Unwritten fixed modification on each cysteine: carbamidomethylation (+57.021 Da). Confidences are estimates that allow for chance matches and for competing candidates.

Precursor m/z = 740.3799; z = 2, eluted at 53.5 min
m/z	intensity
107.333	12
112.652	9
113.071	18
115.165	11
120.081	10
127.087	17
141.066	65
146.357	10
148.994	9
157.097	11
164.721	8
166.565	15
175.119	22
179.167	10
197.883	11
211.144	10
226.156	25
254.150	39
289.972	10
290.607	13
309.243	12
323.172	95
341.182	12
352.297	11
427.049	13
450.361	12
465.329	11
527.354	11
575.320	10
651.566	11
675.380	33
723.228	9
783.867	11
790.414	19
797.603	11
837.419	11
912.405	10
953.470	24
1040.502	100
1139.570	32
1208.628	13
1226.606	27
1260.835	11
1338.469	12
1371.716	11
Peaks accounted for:
y1 +R 175.119
y6 675.380
y8 +YD 953.470
y9 +S 1040.502
y10 +V 1139.570
y11 +S 1226.606
b1 +(carb)-P 141.066
b2 +L 254.150
b3 +S 341.182
b3-H2O 323.172
a1 113.071
a2 226.156
Peptide candidates:
* (carb)-PLSVSYDQATSLR [firm, 99%]
Explained intensity: 57%
Source protein: Carbonic anhydrase 2 (CA2, P00918)
Location: 46-58
Precursor neutral mass: 1478.745 Da
Order taken from the database: Y6-D7, Q8-L12

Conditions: In terms of species, the sample is from Homo sapiens. The sample: clinical group: histologically normal; time: adult; material: kidney; extract: basic reversed-phase peptide fractionation; method: basic reversed-phase fractionation, LTQ Orbitrap Velos; fraction: 24. Digestion: trypsin. The spectra were recorded with HCD fragmentation.